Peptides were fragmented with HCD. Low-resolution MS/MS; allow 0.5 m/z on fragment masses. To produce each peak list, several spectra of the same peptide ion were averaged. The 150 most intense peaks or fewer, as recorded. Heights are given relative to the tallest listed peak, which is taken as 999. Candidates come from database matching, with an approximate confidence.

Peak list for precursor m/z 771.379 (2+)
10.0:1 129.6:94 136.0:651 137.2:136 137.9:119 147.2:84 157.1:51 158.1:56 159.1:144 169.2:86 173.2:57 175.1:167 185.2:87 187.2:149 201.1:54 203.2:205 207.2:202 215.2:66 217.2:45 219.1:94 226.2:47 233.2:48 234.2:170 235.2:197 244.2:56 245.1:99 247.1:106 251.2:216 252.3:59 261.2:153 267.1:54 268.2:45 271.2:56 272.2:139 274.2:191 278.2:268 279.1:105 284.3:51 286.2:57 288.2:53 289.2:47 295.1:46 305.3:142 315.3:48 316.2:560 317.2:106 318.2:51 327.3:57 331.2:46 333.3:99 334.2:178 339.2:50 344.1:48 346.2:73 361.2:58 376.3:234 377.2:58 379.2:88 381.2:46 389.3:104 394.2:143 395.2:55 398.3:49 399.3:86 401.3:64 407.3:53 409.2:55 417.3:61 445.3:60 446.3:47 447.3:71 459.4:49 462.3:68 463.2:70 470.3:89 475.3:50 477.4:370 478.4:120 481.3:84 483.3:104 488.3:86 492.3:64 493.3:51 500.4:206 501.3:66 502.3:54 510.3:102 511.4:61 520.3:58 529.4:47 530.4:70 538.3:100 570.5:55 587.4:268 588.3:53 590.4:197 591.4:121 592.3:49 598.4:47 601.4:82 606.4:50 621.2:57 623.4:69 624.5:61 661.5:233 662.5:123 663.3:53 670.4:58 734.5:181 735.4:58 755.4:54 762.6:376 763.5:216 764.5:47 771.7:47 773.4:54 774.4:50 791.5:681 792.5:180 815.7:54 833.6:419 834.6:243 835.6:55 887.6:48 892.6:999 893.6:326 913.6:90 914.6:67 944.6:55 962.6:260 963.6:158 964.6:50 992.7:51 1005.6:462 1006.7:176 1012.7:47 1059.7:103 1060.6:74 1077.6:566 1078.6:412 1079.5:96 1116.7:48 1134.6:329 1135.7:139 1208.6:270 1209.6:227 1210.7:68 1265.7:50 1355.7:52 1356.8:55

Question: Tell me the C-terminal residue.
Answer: That is lysine (K).

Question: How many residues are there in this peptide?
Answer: Its length is 15 residues.

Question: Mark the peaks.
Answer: [(147.2, "y1"), (159.1, "a2"), (169.2, "b2-H2O"), (187.2, "b2"), (234.2, "y2"), (305.3, "y3"), (316.2, "b3-H2O"), (334.2, "b3"), (376.3, "y4"), (377.2, "y4 isotope"), (447.3, "b4-H2O"), (459.4, "y5-H2O"), (477.4, "y5"), (478.4, "y5 isotope"), (590.4, "y6"), (661.5, "y7"), (662.5, "y7 isotope"), (815.7, "y9-H2O"), (833.6, "y9"), (834.6, "y9 isotope"), (944.6, "y10-H2O"), (962.6, "y10"), (963.6, "y10 isotope"), (1077.6, "y11"), (1078.6, "y11 isotope"), (1208.6, "y12"), (1209.6, "y12 isotope"), (1355.7, "y13"), (1356.8, "y13 isotope")]

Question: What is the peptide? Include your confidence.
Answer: VSFMDEATAITAASK
Confidence: 99%